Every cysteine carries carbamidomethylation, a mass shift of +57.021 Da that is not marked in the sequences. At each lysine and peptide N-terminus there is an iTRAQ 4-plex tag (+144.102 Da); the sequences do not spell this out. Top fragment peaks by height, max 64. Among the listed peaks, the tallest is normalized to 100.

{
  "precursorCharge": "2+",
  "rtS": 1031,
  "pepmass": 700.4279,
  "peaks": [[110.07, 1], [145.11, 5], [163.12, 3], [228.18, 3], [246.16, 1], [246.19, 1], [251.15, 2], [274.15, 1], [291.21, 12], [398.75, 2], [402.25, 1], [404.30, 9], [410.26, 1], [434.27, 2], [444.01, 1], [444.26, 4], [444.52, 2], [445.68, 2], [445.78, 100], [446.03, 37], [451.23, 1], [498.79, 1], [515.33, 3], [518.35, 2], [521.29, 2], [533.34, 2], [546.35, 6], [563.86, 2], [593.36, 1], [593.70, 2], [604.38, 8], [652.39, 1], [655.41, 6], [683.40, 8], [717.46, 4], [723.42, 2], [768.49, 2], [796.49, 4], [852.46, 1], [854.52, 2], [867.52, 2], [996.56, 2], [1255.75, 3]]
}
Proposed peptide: EKHLAEIK
Match probability: 90%
Modifications: only the fixed ones
Chemical formula: C55[13C]9H110N15[15N]3O16
Error: -10.5 ppm
Share of listed intensity explained: 35%
Bond coverage: 7 of 7
Observed mass: 1398.841 Da
Explained peaks: 110.07 is Imm-H | 145.11 is intact tag | 246.16 is a1 | 274.15 is b1 | 291.21 is y1 | 398.75 is b4^2 | 404.30 is y2 | 434.27 is b5^2 | 451.23 is internal HLAE | 498.79 is b6^2 | 515.33 is y3-H2O | 518.35 is a2 | 533.34 is y3 | 546.35 is b2 | 563.86 is y7^2 | 604.38 is y4 | 655.41 is a3 | 683.40 is b3 | 717.46 is y5 | 768.49 is a4 | 796.49 is b4 | 854.52 is y6 | 867.52 is b5 | 996.56 is b6

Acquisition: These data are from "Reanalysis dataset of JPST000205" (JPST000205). This one is from Homo sapiens. iTRAQ 4-plex labelled peptides from HCT116 clones, SCX fractionation, reversed-phase LC-MS/MS on LTQ Orbitrap Velos with HCD (and CID) fragmentation. The sample: strain: HCT116; material: cells; health: colorectal cancer; itraq mix: metastatic clone (116, 117) vs non-metastatic parent clone (114, 115). The peptides come from proteins digested with trypsin. Spectrometer: LTQ Orbitrap Velos.